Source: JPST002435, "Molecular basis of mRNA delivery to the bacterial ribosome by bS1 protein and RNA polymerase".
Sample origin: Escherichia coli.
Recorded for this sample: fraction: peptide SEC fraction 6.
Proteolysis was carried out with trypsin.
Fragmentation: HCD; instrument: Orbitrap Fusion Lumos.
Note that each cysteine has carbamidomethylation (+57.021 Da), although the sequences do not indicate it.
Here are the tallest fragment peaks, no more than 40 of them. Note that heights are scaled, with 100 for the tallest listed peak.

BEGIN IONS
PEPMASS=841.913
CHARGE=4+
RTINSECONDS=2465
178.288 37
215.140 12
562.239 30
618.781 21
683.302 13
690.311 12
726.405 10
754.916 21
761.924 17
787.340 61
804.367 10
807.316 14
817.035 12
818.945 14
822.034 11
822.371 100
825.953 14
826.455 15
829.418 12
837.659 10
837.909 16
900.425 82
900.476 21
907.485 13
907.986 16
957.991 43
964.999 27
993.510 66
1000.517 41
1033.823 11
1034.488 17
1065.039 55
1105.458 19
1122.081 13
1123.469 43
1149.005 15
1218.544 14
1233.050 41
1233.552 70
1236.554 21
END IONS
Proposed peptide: unknown
Measured neutral mass: 3363.623 Da